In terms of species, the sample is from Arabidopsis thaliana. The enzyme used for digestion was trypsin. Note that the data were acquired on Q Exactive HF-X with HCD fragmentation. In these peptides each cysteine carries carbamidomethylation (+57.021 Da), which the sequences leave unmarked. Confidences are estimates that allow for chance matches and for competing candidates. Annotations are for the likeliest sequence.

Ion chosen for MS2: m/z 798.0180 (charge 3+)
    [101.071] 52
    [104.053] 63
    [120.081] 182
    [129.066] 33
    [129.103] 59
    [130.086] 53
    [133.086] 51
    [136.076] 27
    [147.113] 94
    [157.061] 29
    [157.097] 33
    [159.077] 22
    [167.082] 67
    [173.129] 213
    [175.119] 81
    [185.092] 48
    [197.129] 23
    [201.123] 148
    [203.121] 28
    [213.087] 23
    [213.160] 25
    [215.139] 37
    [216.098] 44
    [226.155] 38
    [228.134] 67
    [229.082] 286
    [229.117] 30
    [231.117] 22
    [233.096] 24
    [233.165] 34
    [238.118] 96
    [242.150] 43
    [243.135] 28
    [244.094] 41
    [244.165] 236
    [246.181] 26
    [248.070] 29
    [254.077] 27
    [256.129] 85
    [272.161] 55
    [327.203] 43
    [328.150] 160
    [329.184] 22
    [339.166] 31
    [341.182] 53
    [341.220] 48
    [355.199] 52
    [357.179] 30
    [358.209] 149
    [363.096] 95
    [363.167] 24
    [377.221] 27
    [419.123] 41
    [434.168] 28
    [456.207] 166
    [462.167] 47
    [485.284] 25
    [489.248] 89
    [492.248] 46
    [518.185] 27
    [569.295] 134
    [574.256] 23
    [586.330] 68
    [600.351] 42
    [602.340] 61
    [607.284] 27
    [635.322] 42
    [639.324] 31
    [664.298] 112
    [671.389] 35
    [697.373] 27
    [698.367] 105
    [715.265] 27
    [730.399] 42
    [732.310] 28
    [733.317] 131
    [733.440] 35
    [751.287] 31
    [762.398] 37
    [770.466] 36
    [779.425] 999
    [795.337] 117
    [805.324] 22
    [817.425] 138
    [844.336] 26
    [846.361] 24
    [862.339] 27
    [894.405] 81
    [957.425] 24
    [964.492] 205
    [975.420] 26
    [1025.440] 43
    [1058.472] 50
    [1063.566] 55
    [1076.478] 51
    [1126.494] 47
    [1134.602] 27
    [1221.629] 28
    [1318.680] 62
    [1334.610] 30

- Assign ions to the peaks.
  y1 +K 147.113, y2 +V 246.181, y3 +M 377.221, y4 +D 492.248, y6 +GD 664.298, y7 +M 795.337, y8 +V 894.405, y9 +M 1025.440, y10 +T 1126.494, b2 +CS 248.070, b3 +D 363.096, b4 +V 462.167, b7 +STT 751.287, y1-H2O 129.103, y1-NH3 130.086, y18-NH3 2+ 957.425, b8-H2O 846.361, a4 434.168, M immonium 104.053

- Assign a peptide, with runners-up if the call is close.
  CSDVSTTIDSSLTMVMGDDMVK
Confidence in the match: 0.99
Not ruled out: nothing close

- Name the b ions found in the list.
  b2, b3, b4 and b7.